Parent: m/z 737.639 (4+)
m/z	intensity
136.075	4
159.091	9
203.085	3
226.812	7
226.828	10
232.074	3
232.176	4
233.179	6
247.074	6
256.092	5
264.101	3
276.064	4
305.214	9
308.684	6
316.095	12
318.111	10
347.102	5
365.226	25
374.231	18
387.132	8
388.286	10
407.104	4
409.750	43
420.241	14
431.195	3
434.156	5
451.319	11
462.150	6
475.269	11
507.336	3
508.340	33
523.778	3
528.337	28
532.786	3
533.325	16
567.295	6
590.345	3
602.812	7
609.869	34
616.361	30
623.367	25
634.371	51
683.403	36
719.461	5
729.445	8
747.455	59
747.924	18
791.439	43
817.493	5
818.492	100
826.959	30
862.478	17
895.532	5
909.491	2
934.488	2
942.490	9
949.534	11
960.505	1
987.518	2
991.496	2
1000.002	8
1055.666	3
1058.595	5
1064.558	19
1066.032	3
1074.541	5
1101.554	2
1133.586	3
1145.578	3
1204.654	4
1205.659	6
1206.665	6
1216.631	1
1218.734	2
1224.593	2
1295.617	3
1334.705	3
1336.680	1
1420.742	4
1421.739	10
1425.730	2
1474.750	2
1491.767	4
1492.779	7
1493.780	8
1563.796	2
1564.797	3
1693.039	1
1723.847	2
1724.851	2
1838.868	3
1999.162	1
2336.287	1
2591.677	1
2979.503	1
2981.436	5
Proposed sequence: (tmtpro)-DITLAMDC(cam)AASEFYK(tmtpro)DGK(tmtpro)
Certainty: 99%
Molecular formula: C111[13C]21H210N24[15N]6O40S2 | Share of listed intensity explained: 67% | Cleavages seen: 17 of 17
Peaks accounted for: 451.319: y1, 508.340: y2, 623.367: y3, 1055.666: y4, 528.337: y4(2+), 1218.734: y5, 609.869: y5(2+), 683.403: y6(2+), 747.924: y7(2+), 791.439: y8(2+), 826.959: y9(2+), 862.478: y10(2+), 942.490: y11(2+), 1000.002: y12(2+), 420.241: b1, 533.325: b2, 634.371: b3, 747.455: b4, 818.492: b5, 949.534: b6, 1064.558: b7, 1224.593: b8, 1295.617: b9, 991.496: y12-NH3(2+), 616.361: b3-H2O, 729.445: b4-H2O, 719.461: a4, 203.085: internal AM, 232.074: internal C(cam)A, 247.074: internal MD, 276.064: internal DC(cam), 318.111: internal AMD, 347.102: internal DC(cam)A, 407.104: internal MDC(cam), 431.195: internal LAMD, 136.075: immonium Y, 305.214: tag ion

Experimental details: Digestion was done with trypsin. Instrument = Orbitrap Fusion Lumos.